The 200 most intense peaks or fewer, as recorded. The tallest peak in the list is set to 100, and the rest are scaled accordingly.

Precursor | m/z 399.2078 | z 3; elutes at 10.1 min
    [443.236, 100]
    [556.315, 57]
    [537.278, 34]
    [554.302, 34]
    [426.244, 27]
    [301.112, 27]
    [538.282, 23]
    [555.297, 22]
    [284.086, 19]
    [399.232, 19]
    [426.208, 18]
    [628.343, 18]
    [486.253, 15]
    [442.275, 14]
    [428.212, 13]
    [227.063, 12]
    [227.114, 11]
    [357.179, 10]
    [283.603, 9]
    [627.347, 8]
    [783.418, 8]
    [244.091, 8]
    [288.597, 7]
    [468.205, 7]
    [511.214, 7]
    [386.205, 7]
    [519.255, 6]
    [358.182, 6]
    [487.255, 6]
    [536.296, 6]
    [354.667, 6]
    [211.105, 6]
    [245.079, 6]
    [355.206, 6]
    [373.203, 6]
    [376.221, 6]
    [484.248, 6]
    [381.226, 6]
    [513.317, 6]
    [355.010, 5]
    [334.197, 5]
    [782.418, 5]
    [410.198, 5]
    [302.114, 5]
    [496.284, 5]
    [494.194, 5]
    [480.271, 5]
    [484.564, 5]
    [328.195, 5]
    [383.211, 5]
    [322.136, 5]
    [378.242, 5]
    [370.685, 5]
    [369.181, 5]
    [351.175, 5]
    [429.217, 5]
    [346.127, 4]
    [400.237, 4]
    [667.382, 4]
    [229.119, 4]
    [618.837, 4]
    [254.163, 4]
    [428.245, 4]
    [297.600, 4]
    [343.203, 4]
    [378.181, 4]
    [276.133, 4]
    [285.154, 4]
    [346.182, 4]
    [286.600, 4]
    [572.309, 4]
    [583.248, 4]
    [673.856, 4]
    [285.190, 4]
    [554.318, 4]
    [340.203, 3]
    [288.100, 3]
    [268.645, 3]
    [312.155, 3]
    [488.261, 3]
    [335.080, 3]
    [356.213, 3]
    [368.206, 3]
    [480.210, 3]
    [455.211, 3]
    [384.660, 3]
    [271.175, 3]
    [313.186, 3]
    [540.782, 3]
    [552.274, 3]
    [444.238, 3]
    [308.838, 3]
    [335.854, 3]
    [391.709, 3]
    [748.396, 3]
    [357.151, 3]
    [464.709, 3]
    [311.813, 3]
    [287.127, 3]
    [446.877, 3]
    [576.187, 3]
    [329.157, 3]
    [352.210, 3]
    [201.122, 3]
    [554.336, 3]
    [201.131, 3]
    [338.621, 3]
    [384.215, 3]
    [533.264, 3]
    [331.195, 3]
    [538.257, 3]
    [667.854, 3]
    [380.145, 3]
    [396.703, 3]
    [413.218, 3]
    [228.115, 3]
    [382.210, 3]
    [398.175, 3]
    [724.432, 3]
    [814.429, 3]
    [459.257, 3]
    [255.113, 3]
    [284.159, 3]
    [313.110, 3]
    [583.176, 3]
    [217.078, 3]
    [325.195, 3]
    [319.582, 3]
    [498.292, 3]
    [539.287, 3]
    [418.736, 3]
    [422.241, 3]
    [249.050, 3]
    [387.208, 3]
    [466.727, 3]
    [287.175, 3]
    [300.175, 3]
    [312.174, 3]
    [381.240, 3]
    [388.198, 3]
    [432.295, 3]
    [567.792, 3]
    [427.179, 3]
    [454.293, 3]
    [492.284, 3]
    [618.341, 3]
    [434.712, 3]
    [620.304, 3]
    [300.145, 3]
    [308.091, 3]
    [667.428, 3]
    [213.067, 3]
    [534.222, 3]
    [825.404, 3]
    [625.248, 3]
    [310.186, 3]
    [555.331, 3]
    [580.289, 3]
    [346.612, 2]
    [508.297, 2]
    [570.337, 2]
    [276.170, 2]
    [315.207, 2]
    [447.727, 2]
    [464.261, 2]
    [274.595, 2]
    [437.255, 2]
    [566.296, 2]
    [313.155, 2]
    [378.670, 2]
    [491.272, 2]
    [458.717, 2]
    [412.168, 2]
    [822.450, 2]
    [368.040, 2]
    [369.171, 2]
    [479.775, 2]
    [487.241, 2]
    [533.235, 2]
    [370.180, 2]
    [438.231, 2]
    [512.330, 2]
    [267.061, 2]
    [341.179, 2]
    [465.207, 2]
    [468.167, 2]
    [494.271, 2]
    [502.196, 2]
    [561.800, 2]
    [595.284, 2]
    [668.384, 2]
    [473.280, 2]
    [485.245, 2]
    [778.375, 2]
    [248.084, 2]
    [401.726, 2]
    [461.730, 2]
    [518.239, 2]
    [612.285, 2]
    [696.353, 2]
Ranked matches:
1. EVGQDIQAKAH | 0.99
Modified residues: none
Molecular formula: C50H82N16O18
Precursor error: +1.9 ppm
Protein: P24 oleosin (LOC101509783, A0A1S2XJM3)
Location: 177-187
Protein's organism: Cicer arietinum
Fragment ions:
| m/z | ion |
|---|---|
| 537.278 | y5-17 |
| 554.302 | y5 |
| 426.244 | y4 |
| 538.282 | y5-17+i |
| 227.114 | y2 |
| 511.214 | b5-18 |
| 211.105 | b2-18 |
| 355.206 | y3 |
| 484.248 | y9^2 |
| 334.197 | y6^2 |
| 782.418 | y7 |
| 667.382 | y6 |
| 229.119 | b2 |
| 391.709 | y7^2 |
| 201.122 | a2 |
| 228.115 | y2+i |
| 539.287 | y5-17+2i |
| 668.384 | y6+i |
| 485.245 | b9^2 |

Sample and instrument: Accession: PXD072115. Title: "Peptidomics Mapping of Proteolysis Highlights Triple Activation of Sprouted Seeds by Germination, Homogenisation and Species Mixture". Instrument = timsTOF Pro.